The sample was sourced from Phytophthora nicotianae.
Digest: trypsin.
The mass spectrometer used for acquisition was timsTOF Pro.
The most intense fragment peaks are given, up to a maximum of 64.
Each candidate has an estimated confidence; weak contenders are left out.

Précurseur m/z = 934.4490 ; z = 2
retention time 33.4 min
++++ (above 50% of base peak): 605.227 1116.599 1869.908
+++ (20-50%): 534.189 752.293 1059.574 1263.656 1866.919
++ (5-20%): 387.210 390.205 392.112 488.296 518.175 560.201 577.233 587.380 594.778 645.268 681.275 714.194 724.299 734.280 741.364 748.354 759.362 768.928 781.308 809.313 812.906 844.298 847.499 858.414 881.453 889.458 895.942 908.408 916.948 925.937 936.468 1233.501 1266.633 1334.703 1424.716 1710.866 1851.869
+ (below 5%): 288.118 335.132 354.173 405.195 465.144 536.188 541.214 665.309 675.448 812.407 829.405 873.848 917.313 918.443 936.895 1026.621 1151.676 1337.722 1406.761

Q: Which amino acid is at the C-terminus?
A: The residue is lysine (K).

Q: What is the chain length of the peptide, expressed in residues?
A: It contains 17 residues.

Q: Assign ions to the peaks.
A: 392.112 (b3), 534.189 (b5), 577.233 (a6), 587.380 (y5), 605.227 (b6), 724.299 (a7), 734.280 (b7-H2O), 752.293 (b7), 809.313 (b8), 812.407 (y15^2), 812.906 (y15^2 iso1), 847.499 (y7), 925.937 (precursor-NH3^2), 1059.574 (y9), 1116.599 (y10), 1263.656 (y11), 1334.703 (y12)

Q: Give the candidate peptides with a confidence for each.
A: DEM[Oxidation]AAAFGPN[Deamidated]PYVIVEK
Reliability: 0.95

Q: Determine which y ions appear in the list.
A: y5, y7, y9, y10, y11, y12 and y15.

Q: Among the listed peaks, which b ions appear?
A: b3, b5, b6, b7 and b8.

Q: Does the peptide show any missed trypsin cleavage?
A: Missed cleavages: none.